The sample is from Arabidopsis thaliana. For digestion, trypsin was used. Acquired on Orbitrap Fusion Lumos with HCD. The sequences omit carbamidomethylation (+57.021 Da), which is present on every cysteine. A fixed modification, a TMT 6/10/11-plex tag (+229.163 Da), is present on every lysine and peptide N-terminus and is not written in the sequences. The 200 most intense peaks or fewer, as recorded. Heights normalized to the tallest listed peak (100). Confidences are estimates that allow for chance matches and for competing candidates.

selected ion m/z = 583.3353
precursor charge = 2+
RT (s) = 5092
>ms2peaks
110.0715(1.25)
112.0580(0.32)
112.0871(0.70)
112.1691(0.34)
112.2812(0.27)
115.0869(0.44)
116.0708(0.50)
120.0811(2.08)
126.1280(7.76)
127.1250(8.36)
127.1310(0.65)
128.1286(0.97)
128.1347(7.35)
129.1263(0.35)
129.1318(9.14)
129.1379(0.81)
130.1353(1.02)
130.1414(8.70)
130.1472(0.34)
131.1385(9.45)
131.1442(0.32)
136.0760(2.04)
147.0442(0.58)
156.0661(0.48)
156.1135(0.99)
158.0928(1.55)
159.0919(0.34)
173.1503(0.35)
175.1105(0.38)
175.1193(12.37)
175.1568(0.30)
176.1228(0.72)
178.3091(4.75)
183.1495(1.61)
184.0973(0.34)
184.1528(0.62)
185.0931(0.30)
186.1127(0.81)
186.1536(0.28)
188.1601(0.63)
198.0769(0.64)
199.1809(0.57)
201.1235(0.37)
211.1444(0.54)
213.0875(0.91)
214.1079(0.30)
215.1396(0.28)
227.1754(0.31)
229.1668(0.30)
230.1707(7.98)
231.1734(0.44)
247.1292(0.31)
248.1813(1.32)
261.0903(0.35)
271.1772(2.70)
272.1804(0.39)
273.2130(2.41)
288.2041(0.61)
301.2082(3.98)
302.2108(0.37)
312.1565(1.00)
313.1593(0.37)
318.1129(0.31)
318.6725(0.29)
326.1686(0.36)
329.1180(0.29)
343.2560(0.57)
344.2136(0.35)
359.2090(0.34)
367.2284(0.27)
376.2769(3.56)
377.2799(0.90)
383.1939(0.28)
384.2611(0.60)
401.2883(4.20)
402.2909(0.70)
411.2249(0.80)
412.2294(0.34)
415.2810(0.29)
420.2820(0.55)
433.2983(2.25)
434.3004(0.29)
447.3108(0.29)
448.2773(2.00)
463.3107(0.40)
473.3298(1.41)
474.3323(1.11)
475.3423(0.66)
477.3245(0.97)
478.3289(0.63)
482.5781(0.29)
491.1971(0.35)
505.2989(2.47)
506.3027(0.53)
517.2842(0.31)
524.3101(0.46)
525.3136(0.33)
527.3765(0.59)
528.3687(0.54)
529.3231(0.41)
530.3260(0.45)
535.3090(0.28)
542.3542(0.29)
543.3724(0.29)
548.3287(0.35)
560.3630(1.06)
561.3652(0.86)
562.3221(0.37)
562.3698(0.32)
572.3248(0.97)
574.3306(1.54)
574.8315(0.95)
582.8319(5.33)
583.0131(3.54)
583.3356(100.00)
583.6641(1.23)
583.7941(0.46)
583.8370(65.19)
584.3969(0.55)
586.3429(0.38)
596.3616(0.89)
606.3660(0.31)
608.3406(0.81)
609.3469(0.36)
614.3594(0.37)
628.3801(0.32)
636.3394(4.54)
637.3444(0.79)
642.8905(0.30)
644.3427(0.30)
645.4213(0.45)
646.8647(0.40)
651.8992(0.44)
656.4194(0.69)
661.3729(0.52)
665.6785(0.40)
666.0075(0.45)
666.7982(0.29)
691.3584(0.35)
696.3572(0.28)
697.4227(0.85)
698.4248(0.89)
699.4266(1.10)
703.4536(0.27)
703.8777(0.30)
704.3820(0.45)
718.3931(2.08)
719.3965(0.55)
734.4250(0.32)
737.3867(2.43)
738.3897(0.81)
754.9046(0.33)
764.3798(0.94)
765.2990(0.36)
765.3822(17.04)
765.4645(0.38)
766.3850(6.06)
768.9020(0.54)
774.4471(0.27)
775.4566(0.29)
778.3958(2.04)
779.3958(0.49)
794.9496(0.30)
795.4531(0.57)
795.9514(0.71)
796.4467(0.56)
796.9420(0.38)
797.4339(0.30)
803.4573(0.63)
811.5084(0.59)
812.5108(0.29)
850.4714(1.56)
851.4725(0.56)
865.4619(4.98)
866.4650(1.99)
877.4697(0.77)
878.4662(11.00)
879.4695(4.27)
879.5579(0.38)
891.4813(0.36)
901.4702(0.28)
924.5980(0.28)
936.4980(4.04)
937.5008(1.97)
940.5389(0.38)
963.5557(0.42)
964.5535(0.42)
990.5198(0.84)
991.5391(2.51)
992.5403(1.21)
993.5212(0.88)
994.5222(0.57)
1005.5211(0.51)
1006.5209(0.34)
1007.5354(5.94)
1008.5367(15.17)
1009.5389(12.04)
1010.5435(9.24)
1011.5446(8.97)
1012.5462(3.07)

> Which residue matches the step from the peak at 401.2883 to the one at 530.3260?
Difference 129.0377, in line with glutamate (E) (residue mass 129.0426).

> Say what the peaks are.
112.0871 [imm(R-NH3)], 120.0811 [imm(F)], 126.1280 [reporter ion], 127.1250 [reporter ion], 127.1310 [reporter ion], 128.1286 [reporter ion], 128.1347 [reporter ion], 129.1263 [reporter ion], 129.1318 [reporter ion], 129.1379 [reporter ion], 130.1353 [reporter ion], 130.1414 [reporter ion], 130.1472 [reporter ion], 131.1385 [reporter ion], 131.1442 [reporter ion], 158.0928 [y1-NH3], 175.1193 [y1], 176.1228 [y1 M+1], 199.1809 [internal LL-CO], 227.1754 [internal LL], 230.1707 [cleaved tag], 231.1734 [cleaved tag M+1], 261.0903 [internal ME], 271.1772 [y2-NH3], 272.1804 [y2-NH3 M+1], 273.2130 [a1], 288.2041 [y2], 301.2082 [b1], 302.2108 [b1 M+1], 318.1129 [internal GME], 384.2611 [y3-NH3], 401.2883 [y3], 402.2909 [y3 M+1], 420.2820 [a2], 448.2773 [b2], 505.2989 [b3], 506.3027 [b3 M+1], 530.3260 [y4], 574.3306 [precursor-H2O^2], 574.8315 [precursor-H2O^2 M+1], 583.3356 [precursor^2], 583.8370 [precursor^2 M+1], 608.3406 [a4], 609.3469 [a4 M+1], 636.3394 [b4], 637.3444 [b4 M+1], 644.3427 [y5-NH3], 661.3729 [y5], 718.3931 [y6], 719.3965 [y6 M+1], 737.3867 [a5], 738.3897 [a5 M+1], 765.3822 [b5], 766.3850 [b5 M+1], 850.4714 [a6], 851.4725 [a6 M+1], 865.4619 [y7], 866.4650 [y7 M+1], 878.4662 [b6], 879.4695 [b6 M+1]

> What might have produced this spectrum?
AFGMELLR
Certainty: 99%

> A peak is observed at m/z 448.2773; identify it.
The ion at m/z 448.2773 is b2, corresponding to the first 2 residues (AF), charge 1+.

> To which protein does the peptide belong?
Probable lactoylglutathione lyase, chloroplastic (At1g67280, Q8W593), residues 239 to 246 (shared; other genes: 2).